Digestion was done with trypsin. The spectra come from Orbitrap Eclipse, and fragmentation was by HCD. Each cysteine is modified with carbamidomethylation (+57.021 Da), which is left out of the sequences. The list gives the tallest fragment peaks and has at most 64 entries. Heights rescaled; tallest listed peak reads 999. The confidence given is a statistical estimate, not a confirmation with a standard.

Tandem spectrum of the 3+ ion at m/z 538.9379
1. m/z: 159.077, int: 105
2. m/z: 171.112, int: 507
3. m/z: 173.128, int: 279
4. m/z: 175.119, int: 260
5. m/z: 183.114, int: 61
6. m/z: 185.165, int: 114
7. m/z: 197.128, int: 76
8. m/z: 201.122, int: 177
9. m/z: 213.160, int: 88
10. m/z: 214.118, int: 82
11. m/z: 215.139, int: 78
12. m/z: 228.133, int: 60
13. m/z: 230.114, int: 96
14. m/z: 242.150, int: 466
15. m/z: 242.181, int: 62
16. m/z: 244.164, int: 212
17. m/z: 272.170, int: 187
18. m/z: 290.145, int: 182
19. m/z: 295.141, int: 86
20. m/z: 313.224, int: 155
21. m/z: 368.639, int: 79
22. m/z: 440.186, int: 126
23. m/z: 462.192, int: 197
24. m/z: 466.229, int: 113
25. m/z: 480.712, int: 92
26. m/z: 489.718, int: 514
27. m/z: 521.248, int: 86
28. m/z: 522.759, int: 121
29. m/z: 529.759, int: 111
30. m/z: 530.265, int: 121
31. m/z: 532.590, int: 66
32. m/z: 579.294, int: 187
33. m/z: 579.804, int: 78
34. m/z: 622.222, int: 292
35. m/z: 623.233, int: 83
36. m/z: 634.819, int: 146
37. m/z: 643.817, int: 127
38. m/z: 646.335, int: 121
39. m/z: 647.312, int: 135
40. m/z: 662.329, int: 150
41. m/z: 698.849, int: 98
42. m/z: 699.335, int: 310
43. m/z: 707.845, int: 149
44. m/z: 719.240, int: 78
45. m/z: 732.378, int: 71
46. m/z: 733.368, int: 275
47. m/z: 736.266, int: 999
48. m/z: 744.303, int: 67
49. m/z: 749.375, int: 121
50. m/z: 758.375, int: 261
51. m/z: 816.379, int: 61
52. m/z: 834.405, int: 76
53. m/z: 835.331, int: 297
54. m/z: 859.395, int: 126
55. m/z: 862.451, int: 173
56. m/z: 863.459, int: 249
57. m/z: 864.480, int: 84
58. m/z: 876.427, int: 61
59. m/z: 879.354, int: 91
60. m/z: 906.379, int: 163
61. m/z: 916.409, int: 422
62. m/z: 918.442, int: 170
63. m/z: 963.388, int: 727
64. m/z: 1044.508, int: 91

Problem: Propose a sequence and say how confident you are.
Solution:
  VTQELKGPDSEQQR (prob. 0.99)

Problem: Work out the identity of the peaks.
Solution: 173.13: a2+; 175.12: y1+; 183.11: b2-H2O+; 201.12: b2+; 522.76: y9++; 579.29: y10++; 634.82: y11-H2O++; 643.82: y11++; 647.31: y5+; 698.85: y12-H2O++; 699.34: y12-NH3++; 707.85: y12++; 749.38: y13-H2O++; 758.38: y13++; 859.40: y7+; 916.41: y8+; 1044.51: y9+

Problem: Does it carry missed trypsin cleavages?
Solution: Missed after K6; count 1.

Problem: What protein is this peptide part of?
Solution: Speckle targeted PIP5K1A-regulated poly(A) polymerase (Tut1, G3I070), residues 796 to 809.